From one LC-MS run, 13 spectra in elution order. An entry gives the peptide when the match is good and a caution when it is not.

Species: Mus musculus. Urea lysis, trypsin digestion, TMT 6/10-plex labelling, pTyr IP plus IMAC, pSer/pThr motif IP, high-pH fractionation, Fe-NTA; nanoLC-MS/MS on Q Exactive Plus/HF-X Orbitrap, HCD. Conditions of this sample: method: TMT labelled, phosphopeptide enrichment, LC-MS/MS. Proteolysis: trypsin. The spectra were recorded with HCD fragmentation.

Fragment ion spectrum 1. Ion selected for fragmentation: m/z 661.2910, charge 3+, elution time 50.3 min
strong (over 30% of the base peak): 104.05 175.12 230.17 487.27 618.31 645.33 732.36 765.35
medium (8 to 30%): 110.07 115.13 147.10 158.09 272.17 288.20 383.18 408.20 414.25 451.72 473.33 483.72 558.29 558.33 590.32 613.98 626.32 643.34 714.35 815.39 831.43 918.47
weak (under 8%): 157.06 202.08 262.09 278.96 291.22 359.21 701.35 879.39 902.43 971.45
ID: (+229.16)-EQMM(+15.99)NSSVSSGSGS(+79.97)LR
Probability correct: 0.85
Not ruled out: (+229.16)-EQMM(+15.99)NSSVSSGS(+79.97)GSLR (confidence 0.15)
Too few site-determining ions to place the modification firmly.
Error: +1.3 ppm
Share of listed intensity explained: 73%
Stretches of unproven order: S6-S14
Peak labels (top candidate):
- 175.12: y1
- 288.20: y2
- 359.21: b1
- 487.27: b2
- 618.31: b3
- 765.35: b4
- 879.39: b5
- 158.09: y1-NH3
- 414.25: y4-H3PO4
- 645.33: y7-H3PO4
- 732.36: y8-H3PO4
- 831.43: y9-H3PO4
- 918.47: y10-H3PO4
- 701.35: b4-CH4SO
- 815.39: b5-CH4SO
- 902.43: b6-CH4SO
- 590.32: a3
- 202.08: int NS
- 262.09: int M(+15.99)N
- 104.05: imm(M)
- 230.17: cleaved tag

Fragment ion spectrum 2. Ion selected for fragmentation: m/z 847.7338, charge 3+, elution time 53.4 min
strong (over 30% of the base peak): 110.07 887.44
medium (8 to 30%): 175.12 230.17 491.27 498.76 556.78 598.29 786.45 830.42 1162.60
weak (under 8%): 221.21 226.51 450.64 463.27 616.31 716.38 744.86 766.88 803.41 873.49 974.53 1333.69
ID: (+229.16)-SSSPGAGGGHSTS(+79.97)TSTSPATTLQR
Probability correct: 0.30
Not ruled out: (+229.16)-SSSPGAGGGHS(+79.97)TSTSTSPATTLQR (confidence 0.20); (+229.16)-SSSPGAGGGHST(+79.97)STSTSPATTLQR (confidence 0.15); (+229.16)-SSSPGAGGGHSTSTS(+79.97)TSPATTLQR (confidence 0.15)
Too few site-determining ions to place the modification firmly.
Peak labels (top candidate):
- 175.12: y1
- 786.45: y7
- 873.49: y8
- 974.53: y9
- 1162.60: y11
- 491.27: b3
- 716.38: b6
- 830.42: b8
- 887.44: b9
- 616.31: y12-H3PO4++
- 463.27: a3
- 110.07: imm(H)
- 230.17: cleaved tag

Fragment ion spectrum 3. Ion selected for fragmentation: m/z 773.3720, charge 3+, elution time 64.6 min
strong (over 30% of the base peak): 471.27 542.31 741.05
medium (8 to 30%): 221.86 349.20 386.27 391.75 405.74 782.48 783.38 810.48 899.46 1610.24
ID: (+229.16)-RHSSLPTES(+79.97)DEDIAPAQR
Probability correct: 0.65
Not ruled out: (+229.16)-RHSSLPT(+79.97)ESDEDIAPAQR (confidence 0.25)
Too few site-determining ions to place the modification firmly.
Peak labels (top candidate):
- 471.27: y4
- 542.31: y5
- 899.46: y8
- 386.27: b1
- 349.20: b4++
- 810.48: b5
- 405.74: b5++
- 783.38: b12-H3PO4++
- 782.48: a5

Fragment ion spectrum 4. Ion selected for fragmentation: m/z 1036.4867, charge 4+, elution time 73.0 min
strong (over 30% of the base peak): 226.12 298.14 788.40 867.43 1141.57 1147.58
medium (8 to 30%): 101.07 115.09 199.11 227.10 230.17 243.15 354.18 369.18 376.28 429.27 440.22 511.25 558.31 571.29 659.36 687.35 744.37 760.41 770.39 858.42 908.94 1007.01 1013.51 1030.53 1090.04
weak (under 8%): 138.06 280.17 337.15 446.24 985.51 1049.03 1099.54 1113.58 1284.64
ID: (+229.16)-AQEETPQQPEAAAAVTT(+79.97)PVT(+79.97)PAGHSHPETNSNEK(+229.16)
Probability correct: 0.65
Not ruled out: (+229.16)-AQEETPQQPEAAAAVT(+79.97)TPVT(+79.97)PAGHSHPETNSNEK(+229.16) (confidence 0.10); (+229.16)-AQEETPQQPEAAAAVTT(+79.97)PVTPAGHS(+79.97)HPETNSNEK(+229.16) (confidence 0.10)
Too few site-determining ions to place the modification firmly.
Peak labels (top candidate):
- 376.28: y1
- 1147.58: y8
- 1284.64: y9
- 867.43: y14++
- 429.27: b2
- 558.31: b3
- 687.35: b4
- 788.40: b5
- 1013.51: b7
- 1141.57: b8
- 858.42: y14-H2O++
- 908.94: y15-H3PO4++
- 1007.01: y17-H3PO4++
- 770.39: b5-H2O
- 659.36: a4
- 760.41: a5
- 1113.58: a8
- 199.11: int TP
- 226.12: int PQ
- 227.10: int PE
- 298.14: int PEA
- 354.18: int PQQ
- 369.18: int PEAA
- 440.22: int PEAAA
- 511.25: int PEAAAA
- 101.07: imm(Q)
- 230.17: cleaved tag

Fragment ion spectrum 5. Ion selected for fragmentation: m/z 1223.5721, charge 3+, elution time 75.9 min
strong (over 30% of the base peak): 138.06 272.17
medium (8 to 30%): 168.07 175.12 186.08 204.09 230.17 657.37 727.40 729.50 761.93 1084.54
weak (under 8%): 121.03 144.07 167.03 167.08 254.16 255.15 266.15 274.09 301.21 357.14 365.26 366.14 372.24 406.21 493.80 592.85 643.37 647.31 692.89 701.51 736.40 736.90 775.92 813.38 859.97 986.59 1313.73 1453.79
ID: (+229.16)-AAK(+229.16)PC(+57.02)PTEAS(+79.97)PPAASPSGDSS(+79.97)PPATAPYDPR
Probability correct: 0.55
Not ruled out: (+229.16)-AAK(+229.16)PC(+57.02)PTEAS(+79.97)PPAAS(+79.97)PSGDSSPPATAPYDPR (confidence 0.15); (+229.16)-AAK(+229.16)PC(+57.02)PTEAS(+79.97)PPAASPSGDS(+79.97)SPPATAPYDPR (confidence 0.10); (+229.16)-AAK(+229.16)PC(+57.02)PTEAS(+79.97)PPAASPS(+79.97)GDSSPPATAPYDPR (confidence 0.05)
Too few site-determining ions to place the modification firmly.
Peak labels (top candidate):
- 175.12: y1
- 272.17: y2
- 647.31: y5
- 1084.54: y10
- 301.21: b1
- 372.24: b2
- 729.50: b3
- 365.26: b3++
- 986.59: b5
- 493.80: b5++
- 592.85: b7++
- 1313.73: b8
- 657.37: b8++
- 692.89: b9++
- 254.16: y2-H2O
- 255.15: y2-NH3
- 1453.79: b10-H3PO4
- 727.40: b10-H3PO4++
- 775.92: b11-H3PO4++
- 859.97: b13-H3PO4++
- 701.51: a3
- 266.15: int PPA
- 357.14: int PSGD
- 230.17: cleaved tag

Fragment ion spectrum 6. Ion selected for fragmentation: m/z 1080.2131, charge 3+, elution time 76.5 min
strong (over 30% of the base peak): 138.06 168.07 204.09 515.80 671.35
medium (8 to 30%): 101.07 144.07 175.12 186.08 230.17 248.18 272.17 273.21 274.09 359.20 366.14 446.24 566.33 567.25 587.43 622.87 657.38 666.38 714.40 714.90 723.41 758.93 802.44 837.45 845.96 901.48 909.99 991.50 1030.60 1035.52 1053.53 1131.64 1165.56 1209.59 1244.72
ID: (+229.16)-K(+229.16)QAEDTISNASSQLSSPPTS(+79.97)PQSSPR
Probability correct: 0.65
Not ruled out: (+229.16)-K(+229.16)QAEDTISNASSQLSS(+79.97)PPTSPQSSPR (confidence 0.25); (+229.16)-K(+229.16)QAEDTISNASSQLSSPPT(+79.97)SPQSSPR (confidence 0.05)
Too few site-determining ions to place the modification firmly.
Peak labels (top candidate):
- 175.12: y1
- 272.17: y2
- 359.20: y3
- 446.24: y4
- 671.35: y6
- 567.25: y10++
- 587.43: b1
- 1030.60: b5
- 515.80: b5++
- 1131.64: b6
- 566.33: b6++
- 1244.72: b7
- 622.87: b7++
- 666.38: b8++
- 723.41: b9++
- 758.93: b10++
- 802.44: b11++
- 845.96: b12++
- 909.99: b13++
- 1035.52: y10-H3PO4
- 1209.59: y12-H3PO4
- 657.38: b8-H2O++
- 714.40: b9-H2O++
- 837.45: b12-NH3++
- 901.48: b13-NH3++
- 101.07: imm(Q)
- 230.17: cleaved tag
- 714.90: b9-H2O++ isotope

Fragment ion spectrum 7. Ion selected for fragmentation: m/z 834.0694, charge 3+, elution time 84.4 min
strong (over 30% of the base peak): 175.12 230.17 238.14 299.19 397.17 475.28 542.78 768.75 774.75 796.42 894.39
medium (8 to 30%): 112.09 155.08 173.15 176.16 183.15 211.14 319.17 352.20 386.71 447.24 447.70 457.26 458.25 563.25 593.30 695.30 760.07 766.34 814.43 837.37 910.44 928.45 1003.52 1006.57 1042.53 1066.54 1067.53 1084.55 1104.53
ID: (+229.16)-S(+79.97)PSGGAAGPLLTPSQS(+79.97)LDGSRR
Probability correct: 0.80
Not ruled out: (+229.16)-S(+79.97)PSGGAAGPLLTPS(+79.97)QSLDGSRR (confidence 0.20)
Too few site-determining ions to place the modification firmly.
Peak labels (top candidate):
- 175.12: y1
- 475.28: y4
- 238.14: y4++
- 352.20: y6++
- 397.17: b1
- 695.30: b5
- 766.34: b6
- 837.37: b7
- 894.39: b8
- 1104.53: b10
- 457.26: y4-H2O
- 458.25: y4-NH3
- 386.71: y7-H3PO4++
- 1084.55: y10-H3PO4
- 542.78: y10-H3PO4++
- 593.30: y11-H3PO4++
- 1003.52: y21-H3PO4++
- 563.25: b3-H2O
- 796.42: b8-H3PO4
- 155.08: int GP
- 183.15: int PL-CO
- 211.14: int PL
- 112.09: imm(R-NH3)
- 230.17: cleaved tag

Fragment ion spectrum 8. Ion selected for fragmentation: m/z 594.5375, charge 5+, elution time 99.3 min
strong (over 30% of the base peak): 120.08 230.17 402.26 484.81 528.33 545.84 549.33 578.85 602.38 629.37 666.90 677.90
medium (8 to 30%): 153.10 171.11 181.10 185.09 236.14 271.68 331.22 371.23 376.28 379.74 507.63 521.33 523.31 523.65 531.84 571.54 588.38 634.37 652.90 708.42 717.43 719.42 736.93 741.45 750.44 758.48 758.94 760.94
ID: (+229.16)-TAFPSK(+229.16)LETT(+79.97)PTTSPLPERK(+229.16)
Probability correct: 0.85
Not ruled out: (+229.16)-TAFPSK(+229.16)LET(+79.97)TPTTSPLPERK(+229.16) (confidence 0.10)
Too few site-determining ions to place the modification firmly.
Error: +7.4 ppm
Share of listed intensity explained: 81%
Stretches of unproven order: P4-K6, P15-L16, P17-R19
Peak labels (top candidate):
- 376.28: y1
- 758.48: y4
- 379.74: y4++
- 484.81: y6++
- 528.33: y7++
- 578.85: y8++
- 629.37: y9++
- 677.90: y10++
- 331.22: b1
- 402.26: b2
- 549.33: b3
- 545.84: b6++
- 602.38: b7++
- 666.90: b8++
- 717.43: b9++
- 741.45: y4-NH3
- 371.23: y4-NH3++
- 719.42: y11-H3PO4++
- 708.42: b9-H2O++
- 758.94: b10-H3PO4++
- 521.33: a3
- 185.09: int PS
- 120.08: imm(F)
- 230.17: cleaved tag

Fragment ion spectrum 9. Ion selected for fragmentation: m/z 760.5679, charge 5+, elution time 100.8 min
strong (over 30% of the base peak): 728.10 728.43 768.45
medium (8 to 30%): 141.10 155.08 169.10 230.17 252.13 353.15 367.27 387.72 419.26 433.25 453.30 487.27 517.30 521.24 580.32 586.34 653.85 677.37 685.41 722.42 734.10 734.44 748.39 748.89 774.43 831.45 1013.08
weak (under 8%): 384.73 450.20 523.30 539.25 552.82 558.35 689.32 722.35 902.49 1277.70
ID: (+229.16)-EQVVT(+79.97)PPAASDIPADS(+79.97)PAPAPPGPTGSAGPPGPPGPR
Probability correct: 0.80
Peak labels:
- 523.30: y5
- 580.32: y6
- 677.37: y7
- 774.43: y8
- 387.72: y8++
- 831.45: y9
- 902.49: y10
- 748.39: y17++
- 487.27: b2
- 586.34: b3
- 685.41: b4
- 768.45: b5-H3PO4
- 558.35: a3
- 252.13: int PPG
- 539.25: int PPAASD
- 230.17: cleaved tag
- 748.89: y17++ isotope

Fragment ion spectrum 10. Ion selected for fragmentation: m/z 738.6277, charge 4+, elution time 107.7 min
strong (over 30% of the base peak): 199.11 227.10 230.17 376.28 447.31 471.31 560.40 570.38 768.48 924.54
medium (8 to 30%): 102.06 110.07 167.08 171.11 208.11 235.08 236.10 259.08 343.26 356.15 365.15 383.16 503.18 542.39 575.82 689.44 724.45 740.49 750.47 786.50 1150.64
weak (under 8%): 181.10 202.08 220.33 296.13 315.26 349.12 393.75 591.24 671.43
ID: (+229.16)-LQVPTPEEM(+15.99)SNLT(+79.97)PESSPELAK(+229.16)
Probability correct: 0.35
Not ruled out: (+229.16)-LQVPTPEEM(+15.99)SNLTPESS(+79.97)PELAK(+229.16) (confidence 0.25); (+229.16)-LQVPTPEEM(+15.99)S(+79.97)NLTPESSPELAK(+229.16) (confidence 0.15); (+229.16)-LQVPTPEEM(+15.99)SNLTPES(+79.97)SPELAK(+229.16) (confidence 0.10)
Too few site-determining ions to place the modification firmly.
Peak labels (top candidate):
- 376.28: y1
- 447.31: y2
- 560.40: y3
- 689.44: y4
- 786.50: y5
- 393.75: y5++
- 343.26: b1
- 471.31: b2
- 570.38: b3
- 768.48: b5
- 671.43: y4-H2O
- 750.47: b5-H2O
- 315.26: a1
- 542.39: a3
- 740.49: a5
- 171.11: int PT-CO
- 181.10: int PT-H2O
- 199.11: int PT
- 202.08: int SN
- 227.10: int PE
- 235.08: int M(+15.99)S
- 349.12: int M(+15.99)SN
- 356.15: int PEE
- 503.18: int PEEM(+15.99)
- 102.06: imm(E)
- 230.17: cleaved tag

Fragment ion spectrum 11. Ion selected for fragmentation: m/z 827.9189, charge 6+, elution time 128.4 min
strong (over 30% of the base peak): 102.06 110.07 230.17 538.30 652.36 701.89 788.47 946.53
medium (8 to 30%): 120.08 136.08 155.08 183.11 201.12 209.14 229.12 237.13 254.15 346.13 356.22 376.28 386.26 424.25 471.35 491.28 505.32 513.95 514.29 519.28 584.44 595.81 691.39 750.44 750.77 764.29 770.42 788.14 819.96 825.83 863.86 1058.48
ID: (+229.16)-GS(+79.97)YM(+15.99)EVEDNRS(+79.97)QVETEDLILK(+229.16)PGVVHVIDIDRGEEK(+229.16)
Probability correct: 0.50
Not ruled out: (+229.16)-GS(+79.97)YM(+15.99)EVEDNRSQVET(+79.97)EDLILK(+229.16)PGVVHVIDIDRGEEK(+229.16) (confidence 0.35)
Too few site-determining ions to place the modification firmly.
Peak labels (top candidate):
- 376.28: y1
- 505.32: y2
- 691.39: y4
- 424.25: y5++
- 538.30: y7++
- 595.81: y8++
- 652.36: y9++
- 701.89: y10++
- 770.42: y11++
- 513.95: y11+++
- 819.96: y12++
- 946.53: y15++
- 750.44: y16+++
- 788.14: y17+++
- 825.83: y18+++
- 764.29: b4
- 356.22: b2-H3PO4
- 519.28: b3-H3PO4
- 155.08: int PG
- 201.12: int EV-CO
- 209.14: int VH-CO
- 229.12: int EV
- 237.13: int VH
- 254.15: int PGV
- 346.13: int TED
- 471.35: int LK(+229.16)
- 584.44: int ILK(+229.16)
- 102.06: imm(E)
- 110.07: imm(H)
- 136.08: imm(Y)
- 230.17: cleaved tag
- 514.29: y11+++ isotope
- 750.77: y16+++ isotope
- 788.47: y17+++ isotope

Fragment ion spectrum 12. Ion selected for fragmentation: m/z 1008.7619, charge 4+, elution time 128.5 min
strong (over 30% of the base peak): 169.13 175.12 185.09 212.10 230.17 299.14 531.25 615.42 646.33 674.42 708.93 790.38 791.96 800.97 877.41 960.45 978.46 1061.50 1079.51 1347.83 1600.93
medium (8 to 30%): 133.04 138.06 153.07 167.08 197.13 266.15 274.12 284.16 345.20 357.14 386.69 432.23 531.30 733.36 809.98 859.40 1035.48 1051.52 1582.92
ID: (+229.16)-DSVDSGSTTPNSPVSESALC(+57.02)IPSS(+79.97)PK(+229.16)YDTLIIR
Probability correct: 0.85
Error: +8.3 ppm
Share of listed intensity explained: 86%
Stretches of unproven order: P10-S24, P25-D28, T29-I32
Peak labels:
- 175.12: y1
- 615.42: y5
- 1347.83: y9
- 674.42: y9++
- 345.20: b1
- 432.23: b2
- 531.30: b3
- 646.33: b4
- 733.36: b5
- 790.38: b6
- 877.41: b7
- 978.46: b8
- 1079.51: b9
- 708.93: y10-H3PO4++
- 1600.93: y12-H3PO4
- 800.97: y12-H3PO4++
- 859.40: b7-H2O
- 960.45: b8-H2O
- 1061.50: b9-H2O
- 1051.52: a9
- 167.08: int SP-H2O
- 169.13: int PV-CO
- 185.09: int SP
- 197.13: int PV
- 212.10: int PN
- 266.15: int SPV-H2O
- 274.12: int LC(+57.02)
- 284.16: int SPV
- 299.14: int PNS
- 133.04: imm(C(cam))
- 230.17: cleaved tag

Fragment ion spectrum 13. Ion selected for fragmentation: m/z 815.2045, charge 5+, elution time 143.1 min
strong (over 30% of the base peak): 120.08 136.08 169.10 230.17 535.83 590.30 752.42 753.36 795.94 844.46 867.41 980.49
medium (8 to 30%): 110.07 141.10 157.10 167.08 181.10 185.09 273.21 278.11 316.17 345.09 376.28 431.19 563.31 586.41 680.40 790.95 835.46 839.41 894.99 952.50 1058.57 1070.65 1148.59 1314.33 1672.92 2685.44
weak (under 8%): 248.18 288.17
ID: (+229.16)-SGSEYNLPAFMSLYS(+79.97)PTETPSGSSTTPSSGRPLK(+229.16)
Probability correct: 0.55
Not ruled out: (+229.16)-SGSEYNLPAFMS(+79.97)LYSPTETPSGSSTTPSSGRPLK(+229.16) (confidence 0.15); (+229.16)-SGSEYNLPAFMSLY(+79.97)SPTETPSGSSTTPSSGRPLK(+229.16) (confidence 0.15)
Too few site-determining ions to place the modification firmly.
Peak labels (top candidate):
- 376.28: y1
- 586.41: y3
- 1070.65: y8
- 535.83: y8++
- 680.40: y11++
- 752.42: y13++
- 795.94: y14++
- 844.46: y15++
- 563.31: y15+++
- 894.99: y16++
- 1058.57: y19++
- 590.30: b4
- 753.36: b5
- 867.41: b6
- 980.49: b7
- 1148.59: b9
- 835.46: y15-H2O++
- 839.41: a6
- 952.50: a7
- 141.10: int PA-CO
- 157.10: int PS-CO
- 167.08: int PS-H2O
- 169.10: int PA
- 185.09: int PS
- 278.11: int YN
- 316.17: int PAF
- 120.08: imm(F)
- 136.08: imm(Y)
- 230.17: cleaved tag